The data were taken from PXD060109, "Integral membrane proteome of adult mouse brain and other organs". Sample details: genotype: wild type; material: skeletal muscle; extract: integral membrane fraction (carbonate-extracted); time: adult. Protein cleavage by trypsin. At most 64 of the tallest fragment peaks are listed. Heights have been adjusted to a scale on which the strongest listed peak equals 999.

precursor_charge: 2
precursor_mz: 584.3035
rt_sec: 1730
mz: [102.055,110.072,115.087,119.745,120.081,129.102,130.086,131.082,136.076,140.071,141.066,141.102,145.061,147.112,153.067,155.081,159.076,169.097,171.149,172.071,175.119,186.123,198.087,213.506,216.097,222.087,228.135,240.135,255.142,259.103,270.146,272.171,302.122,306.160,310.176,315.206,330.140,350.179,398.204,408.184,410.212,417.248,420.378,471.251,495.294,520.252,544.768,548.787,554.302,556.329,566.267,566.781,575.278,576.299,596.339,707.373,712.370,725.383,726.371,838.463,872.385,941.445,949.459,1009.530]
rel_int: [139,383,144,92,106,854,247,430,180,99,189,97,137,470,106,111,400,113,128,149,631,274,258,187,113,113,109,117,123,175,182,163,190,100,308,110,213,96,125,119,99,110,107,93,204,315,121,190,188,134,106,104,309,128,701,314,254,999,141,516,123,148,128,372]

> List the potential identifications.
1. ASGNLETK[Carbamidomethyl]YK: fairly high

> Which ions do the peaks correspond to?
147.11 = y1, 310.18 = y2, 495.29 = y3, 596.34 = y4, 725.38 = y5, 838.46 = y6, 1009.53 = y8, 548.79 = y9²⁺, 159.08 = b2, 216.10 = b3, 330.14 = b4, 129.10 = y1-H2O, 130.09 = y1-NH3, 707.37 = y5-H2O, 141.07 = b2-H2O, 198.09 = b3-H2O, 131.08 = a2, 145.06 = int SG, 172.07 = int GN, 228.14 = int NL, 259.10 = int SGN, 102.06 = E immonium, 136.08 = Y immonium